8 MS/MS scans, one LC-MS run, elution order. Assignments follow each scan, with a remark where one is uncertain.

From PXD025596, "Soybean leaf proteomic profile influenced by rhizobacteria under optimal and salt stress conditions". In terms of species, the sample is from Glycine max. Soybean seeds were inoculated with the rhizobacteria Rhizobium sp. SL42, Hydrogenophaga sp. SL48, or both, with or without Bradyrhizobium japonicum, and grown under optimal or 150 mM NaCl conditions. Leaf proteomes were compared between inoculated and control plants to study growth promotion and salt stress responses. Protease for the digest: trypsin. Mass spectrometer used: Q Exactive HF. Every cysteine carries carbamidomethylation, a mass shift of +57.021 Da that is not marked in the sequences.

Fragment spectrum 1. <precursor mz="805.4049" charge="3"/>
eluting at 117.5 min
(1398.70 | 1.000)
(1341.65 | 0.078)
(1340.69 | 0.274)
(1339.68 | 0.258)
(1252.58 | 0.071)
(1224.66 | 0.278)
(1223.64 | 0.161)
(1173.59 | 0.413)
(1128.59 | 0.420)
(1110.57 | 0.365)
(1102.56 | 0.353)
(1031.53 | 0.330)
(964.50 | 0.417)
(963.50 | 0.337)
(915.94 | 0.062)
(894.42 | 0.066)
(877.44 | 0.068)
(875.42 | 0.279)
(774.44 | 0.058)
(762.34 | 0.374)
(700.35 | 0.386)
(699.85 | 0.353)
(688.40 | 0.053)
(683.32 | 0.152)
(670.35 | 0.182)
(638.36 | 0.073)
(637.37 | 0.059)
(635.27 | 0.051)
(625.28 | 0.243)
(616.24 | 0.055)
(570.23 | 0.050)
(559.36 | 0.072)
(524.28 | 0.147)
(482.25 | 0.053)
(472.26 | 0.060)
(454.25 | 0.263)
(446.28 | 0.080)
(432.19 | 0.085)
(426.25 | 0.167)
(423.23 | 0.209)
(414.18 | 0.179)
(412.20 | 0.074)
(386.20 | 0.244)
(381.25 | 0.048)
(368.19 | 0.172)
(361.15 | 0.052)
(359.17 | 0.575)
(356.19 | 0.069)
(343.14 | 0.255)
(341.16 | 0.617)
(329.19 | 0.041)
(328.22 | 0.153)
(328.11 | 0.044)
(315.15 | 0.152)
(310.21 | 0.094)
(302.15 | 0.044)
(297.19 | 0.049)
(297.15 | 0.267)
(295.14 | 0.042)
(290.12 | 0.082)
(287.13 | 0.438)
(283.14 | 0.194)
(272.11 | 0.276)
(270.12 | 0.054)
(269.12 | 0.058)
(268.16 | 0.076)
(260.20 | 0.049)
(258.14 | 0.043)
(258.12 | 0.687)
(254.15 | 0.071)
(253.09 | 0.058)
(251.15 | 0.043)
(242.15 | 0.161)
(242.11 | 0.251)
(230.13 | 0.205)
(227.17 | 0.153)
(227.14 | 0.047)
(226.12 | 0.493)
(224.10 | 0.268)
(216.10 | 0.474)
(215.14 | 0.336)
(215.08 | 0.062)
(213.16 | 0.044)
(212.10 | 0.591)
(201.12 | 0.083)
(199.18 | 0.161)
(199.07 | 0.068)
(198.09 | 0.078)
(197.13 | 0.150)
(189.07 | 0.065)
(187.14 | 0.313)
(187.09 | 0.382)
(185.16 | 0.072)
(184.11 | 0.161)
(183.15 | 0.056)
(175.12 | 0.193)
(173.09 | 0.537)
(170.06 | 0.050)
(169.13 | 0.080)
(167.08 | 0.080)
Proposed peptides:
  AWTILAGMTAPQAAGVIHSDFEK (confidence 0.90)
Fragment ions: {"230.13": "a2", "242.15": "int(LAG)", "258.12": "b2", "258.14": "y2-H2O", "272.11": "int(GMT-H2O)", "290.12": "int(GMT)", "297.15": "int(APQ)", "310.21": "int(TIL-H2O)", "328.22": "int(TIL)", "341.16": "b3-H2O", "359.17": "b3", "361.15": "int(AGMT)", "368.19": "int(APQA)", "423.23": "y3", "454.25": "b4-H2O", "472.26": "b4", "524.28": "int(PQAAGV)", "625.28": "y5", "638.36": "b6-H2O", "699.85": "y13++", "700.35": "y13++ 13C", "762.34": "y6", "875.42": "y7", "1031.53": "y9", "1102.56": "y10", "1173.59": "y11", "1223.64": "b12-H2O", "1398.70": "y13"}

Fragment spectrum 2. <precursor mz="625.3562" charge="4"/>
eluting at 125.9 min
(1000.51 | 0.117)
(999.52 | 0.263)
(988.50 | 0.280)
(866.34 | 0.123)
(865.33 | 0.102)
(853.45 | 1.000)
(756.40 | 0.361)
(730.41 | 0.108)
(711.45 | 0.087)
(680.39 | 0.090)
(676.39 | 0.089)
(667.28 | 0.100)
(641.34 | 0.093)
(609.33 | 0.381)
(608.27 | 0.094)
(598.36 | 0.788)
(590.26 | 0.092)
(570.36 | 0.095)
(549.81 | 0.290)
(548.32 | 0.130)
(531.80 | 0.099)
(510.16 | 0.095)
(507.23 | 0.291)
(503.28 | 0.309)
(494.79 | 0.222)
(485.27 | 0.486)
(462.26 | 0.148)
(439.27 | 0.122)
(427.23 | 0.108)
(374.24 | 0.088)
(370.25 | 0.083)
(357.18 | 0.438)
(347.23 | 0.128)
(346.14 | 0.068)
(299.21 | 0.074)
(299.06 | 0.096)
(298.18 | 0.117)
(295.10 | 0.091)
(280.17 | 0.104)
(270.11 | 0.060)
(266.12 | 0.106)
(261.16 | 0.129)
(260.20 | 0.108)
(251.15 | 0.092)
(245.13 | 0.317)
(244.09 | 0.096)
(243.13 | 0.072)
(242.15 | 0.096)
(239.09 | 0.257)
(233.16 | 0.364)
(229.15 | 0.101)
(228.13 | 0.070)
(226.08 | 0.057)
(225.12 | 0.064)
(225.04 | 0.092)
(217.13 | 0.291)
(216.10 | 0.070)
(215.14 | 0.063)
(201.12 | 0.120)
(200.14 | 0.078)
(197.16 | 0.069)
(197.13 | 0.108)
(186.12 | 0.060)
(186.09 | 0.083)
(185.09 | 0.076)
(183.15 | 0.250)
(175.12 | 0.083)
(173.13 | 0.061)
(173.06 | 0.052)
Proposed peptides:
  KLQDILPSIIHQLGPDNLENLK (confidence 0.90)
Fragment ions: {"260.20": "y2", "270.11": "int(GPD)", "280.17": "int(LPS-H2O)", "298.18": "int(LPS)", "357.18": "int(LQD)", "370.25": "b3", "374.24": "y3", "439.27": "b8-H2O++", "485.27": "b4", "503.28": "y4", "570.36": "a5", "598.36": "b5", "711.45": "b6", "730.41": "y6", "999.52": "y9"}

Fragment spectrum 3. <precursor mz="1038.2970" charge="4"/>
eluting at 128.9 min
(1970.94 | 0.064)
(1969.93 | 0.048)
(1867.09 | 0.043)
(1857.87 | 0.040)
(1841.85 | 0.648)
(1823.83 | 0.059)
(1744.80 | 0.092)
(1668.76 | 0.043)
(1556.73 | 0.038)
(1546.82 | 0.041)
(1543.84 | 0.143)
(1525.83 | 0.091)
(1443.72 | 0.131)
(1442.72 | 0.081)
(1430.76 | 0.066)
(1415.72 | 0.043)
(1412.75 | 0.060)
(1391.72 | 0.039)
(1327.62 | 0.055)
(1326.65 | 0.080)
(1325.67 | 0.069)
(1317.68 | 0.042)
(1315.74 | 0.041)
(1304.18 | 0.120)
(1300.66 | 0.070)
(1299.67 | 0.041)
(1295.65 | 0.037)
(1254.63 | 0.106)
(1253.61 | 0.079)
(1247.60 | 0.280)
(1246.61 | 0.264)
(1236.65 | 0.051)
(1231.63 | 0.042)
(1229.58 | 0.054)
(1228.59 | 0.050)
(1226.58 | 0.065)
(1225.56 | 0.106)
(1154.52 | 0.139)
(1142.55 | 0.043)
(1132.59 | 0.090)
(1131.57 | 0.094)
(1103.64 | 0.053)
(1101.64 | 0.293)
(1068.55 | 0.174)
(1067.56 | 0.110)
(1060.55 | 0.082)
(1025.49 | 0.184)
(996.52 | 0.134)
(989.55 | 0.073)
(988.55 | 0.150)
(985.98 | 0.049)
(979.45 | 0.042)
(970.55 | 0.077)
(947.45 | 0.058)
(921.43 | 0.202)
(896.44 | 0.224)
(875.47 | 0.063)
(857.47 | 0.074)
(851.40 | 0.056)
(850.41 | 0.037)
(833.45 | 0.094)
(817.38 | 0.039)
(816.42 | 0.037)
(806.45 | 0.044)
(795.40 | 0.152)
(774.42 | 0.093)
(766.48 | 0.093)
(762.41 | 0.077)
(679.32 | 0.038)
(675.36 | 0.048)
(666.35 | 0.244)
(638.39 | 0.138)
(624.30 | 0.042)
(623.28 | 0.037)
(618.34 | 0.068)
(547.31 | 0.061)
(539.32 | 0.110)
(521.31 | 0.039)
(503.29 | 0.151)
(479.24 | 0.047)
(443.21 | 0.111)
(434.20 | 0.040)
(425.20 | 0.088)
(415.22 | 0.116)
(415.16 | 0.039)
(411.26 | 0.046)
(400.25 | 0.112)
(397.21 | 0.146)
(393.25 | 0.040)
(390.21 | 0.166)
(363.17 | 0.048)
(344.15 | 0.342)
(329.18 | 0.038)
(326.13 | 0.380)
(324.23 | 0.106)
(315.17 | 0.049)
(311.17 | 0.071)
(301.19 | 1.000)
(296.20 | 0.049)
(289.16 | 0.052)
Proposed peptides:
  EVDVPVVGGHAGVTILPLLSQVKPPSSFTAEETEYLTNR (confidence 0.99)
Fragment ions: {"289.16": "y2", "296.20": "int(VPV)", "311.17": "int(LSQ-H2O)", "315.17": "int(SQV)", "324.23": "int(ILP)", "326.13": "b3-H2O", "329.18": "int(LSQ)", "344.15": "b3", "390.21": "y3", "411.26": "int(PLLS)", "415.22": "a4", "425.20": "b4-H2O", "443.21": "b4", "503.29": "y4", "539.32": "int(PLLSQ)", "638.39": "int(PLLSQV)", "666.35": "y5", "795.40": "y6", "896.44": "y7", "921.43": "y16++", "1025.49": "y8", "1060.55": "b11", "1142.55": "y20++", "1154.52": "y9", "1225.56": "y10", "1236.65": "y35+++", "1295.65": "y23-NH3++", "1299.67": "b14-H2O", "1304.18": "y23++", "1317.68": "b14", "1412.75": "b15-H2O", "1430.76": "b15", "1525.83": "b16-H2O", "1543.84": "b16", "1744.80": "y15", "1823.83": "y16-H2O", "1841.85": "y16", "1969.93": "y17", "1970.94": "y17 13C"}
Probably co-isolated: GPLENLADHLADPVNNNAWAYATNFVPGK (3+), giving y3 301.19, b4 397.21, y4 400.25, y7 762.41, y8 833.45, b9 947.45, y9 996.52, b11 1131.57, b12 1246.61, b14 1442.72

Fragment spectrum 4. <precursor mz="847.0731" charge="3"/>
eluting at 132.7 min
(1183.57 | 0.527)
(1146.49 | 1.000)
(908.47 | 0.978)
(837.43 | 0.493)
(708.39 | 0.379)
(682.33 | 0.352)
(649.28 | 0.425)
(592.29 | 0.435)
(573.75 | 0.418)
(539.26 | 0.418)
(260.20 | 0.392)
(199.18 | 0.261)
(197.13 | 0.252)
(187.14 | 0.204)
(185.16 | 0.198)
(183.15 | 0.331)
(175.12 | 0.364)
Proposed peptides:
  M[Oxidation]IHNGIEYGDMQLIAEAYDVLK (confidence 0.90)
Fragment ions: {"197.13": "b2-CH4SO", "260.20": "y2", "573.75": "b10++", "682.33": "b6", "708.39": "y6", "837.43": "y7", "908.47": "y8", "1146.49": "b10"}

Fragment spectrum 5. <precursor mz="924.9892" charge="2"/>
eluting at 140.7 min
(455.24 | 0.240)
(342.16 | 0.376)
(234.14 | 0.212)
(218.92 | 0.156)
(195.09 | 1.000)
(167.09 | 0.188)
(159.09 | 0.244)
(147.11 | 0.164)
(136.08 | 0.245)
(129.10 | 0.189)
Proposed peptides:
  GHFLLDFLMGGVSAAVSK (confidence 0.45)
  GHFLIDFLMGGVSAAVSK (confidence 0.45)
Fragment ions, taking the likeliest candidate: {"129.10": "y1-H2O", "147.11": "y1", "167.09": "a2", "195.09": "b2", "234.14": "y2", "342.16": "b3", "455.24": "b4"}

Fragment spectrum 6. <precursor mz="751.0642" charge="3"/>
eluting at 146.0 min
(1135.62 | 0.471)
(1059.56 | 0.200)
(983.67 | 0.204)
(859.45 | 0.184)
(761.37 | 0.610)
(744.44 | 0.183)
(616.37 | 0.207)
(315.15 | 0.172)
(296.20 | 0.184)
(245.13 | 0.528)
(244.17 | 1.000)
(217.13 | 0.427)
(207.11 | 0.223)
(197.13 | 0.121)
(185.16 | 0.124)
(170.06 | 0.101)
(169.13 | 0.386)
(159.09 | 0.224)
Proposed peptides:
  GIFWQEEIIPFFQSATIPK (confidence 0.60)
Fragment ions: {"159.09": "imm(W)", "217.13": "int(PF-CO)", "244.17": "y2", "245.13": "int(PF)", "315.15": "int(WQ)", "616.37": "y6", "761.37": "b6", "1135.62": "y10"}

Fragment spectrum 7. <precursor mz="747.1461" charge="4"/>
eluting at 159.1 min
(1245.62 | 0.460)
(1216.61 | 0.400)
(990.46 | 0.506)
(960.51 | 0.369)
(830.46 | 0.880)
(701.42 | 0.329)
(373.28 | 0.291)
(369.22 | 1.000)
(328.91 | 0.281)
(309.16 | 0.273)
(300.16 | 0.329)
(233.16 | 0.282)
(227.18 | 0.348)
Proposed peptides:
  FLTDPQTEGIILIGEIGGTAEEDAAALIK (confidence 0.60)
Fragment ions: {"233.16": "a2", "300.16": "int(EGI)", "373.28": "y3", "701.42": "y7", "830.46": "y8", "1245.62": "y13"}

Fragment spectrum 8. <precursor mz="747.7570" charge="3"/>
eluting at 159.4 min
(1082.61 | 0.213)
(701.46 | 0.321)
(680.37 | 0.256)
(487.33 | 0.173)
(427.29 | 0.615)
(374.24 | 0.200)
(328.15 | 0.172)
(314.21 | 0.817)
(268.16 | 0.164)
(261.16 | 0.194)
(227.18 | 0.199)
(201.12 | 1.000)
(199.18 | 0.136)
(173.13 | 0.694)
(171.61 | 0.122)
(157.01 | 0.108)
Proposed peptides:
  SLLIIAEDVESDALATLILNK (confidence 0.90)
Fragment ions: {"173.13": "a2", "199.18": "int(LL-CO)", "201.12": "b2", "227.18": "int(LL)", "261.16": "y2", "314.21": "b3", "374.24": "y3", "427.29": "b4", "487.33": "y4", "701.46": "y6"}